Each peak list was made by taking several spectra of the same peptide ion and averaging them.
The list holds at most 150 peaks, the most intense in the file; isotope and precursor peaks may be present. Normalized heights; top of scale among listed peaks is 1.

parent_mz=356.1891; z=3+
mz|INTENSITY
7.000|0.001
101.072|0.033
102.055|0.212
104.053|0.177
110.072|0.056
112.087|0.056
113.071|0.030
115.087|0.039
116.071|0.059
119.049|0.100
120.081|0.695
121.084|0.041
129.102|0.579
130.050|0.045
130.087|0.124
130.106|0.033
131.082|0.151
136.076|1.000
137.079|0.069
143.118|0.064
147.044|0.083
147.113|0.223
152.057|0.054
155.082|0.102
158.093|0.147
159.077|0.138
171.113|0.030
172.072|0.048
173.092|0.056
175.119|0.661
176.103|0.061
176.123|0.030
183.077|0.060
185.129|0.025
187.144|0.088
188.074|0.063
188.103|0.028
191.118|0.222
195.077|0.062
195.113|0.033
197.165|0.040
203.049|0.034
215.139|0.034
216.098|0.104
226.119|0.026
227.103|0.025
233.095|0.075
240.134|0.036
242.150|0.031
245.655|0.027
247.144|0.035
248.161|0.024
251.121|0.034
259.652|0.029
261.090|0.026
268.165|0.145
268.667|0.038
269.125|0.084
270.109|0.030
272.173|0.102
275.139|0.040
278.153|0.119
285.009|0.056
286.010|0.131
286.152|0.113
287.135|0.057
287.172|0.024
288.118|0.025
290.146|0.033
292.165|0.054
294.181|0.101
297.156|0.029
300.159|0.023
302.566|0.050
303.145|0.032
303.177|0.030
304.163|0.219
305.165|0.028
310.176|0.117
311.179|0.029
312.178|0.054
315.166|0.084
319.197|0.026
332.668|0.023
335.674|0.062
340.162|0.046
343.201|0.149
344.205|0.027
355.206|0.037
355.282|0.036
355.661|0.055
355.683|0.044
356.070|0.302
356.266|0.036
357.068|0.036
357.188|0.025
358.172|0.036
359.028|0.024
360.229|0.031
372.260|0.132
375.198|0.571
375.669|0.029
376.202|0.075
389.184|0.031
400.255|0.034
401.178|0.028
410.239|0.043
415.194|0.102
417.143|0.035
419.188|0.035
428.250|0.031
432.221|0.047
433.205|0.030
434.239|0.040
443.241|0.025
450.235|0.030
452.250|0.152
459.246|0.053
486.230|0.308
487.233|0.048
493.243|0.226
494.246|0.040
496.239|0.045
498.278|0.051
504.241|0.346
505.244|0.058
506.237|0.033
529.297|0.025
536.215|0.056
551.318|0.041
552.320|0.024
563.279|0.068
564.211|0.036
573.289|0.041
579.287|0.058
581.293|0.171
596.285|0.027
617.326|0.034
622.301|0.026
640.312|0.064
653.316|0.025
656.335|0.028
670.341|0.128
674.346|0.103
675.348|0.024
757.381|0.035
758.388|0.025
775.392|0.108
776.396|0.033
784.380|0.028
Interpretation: YKTGLEAER - 99%
Modifications: none; Matched intensity: 38%; Residues whose order the peaks leave open: none
Peak labels: immonium E at 102.055, immonium R-NH3 at 112.087, immonium Y at 136.076, immonium Y M+1 at 137.079, y1-NH3 at 158.093, y1 at 175.119, y1 M+1 at 176.123, y3++ at 188.103, b2-NH3 at 275.139, y2-H2O at 286.152, y2-NH3 at 287.135, KTG internal at 287.172, b2 at 292.165, y5-H2O++ at 300.159, y2 at 304.163, y2 M+1 at 305.165, y3-H2O at 357.188, y3-NH3 at 358.172, y3 at 375.198, y3 M+1 at 376.202, KTGL internal at 400.255, b4-H2O at 432.221, b4-NH3 at 433.205, y8-H2O++ at 443.241, b4 at 450.235, y8++ at 452.250, y4-H2O at 486.230, y4-H2O M+1 at 487.233, y4 at 504.241, y4 M+1 at 505.244, y5 at 617.326, y6-H2O at 656.335, y6 at 674.346, y6 M+1 at 675.348, y7-H2O at 757.381, y7-H2O M+1 at 758.388, y7 at 775.392, y7 M+1 at 776.396

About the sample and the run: Sample: Escherichia coli. Fragmentation method: HCD.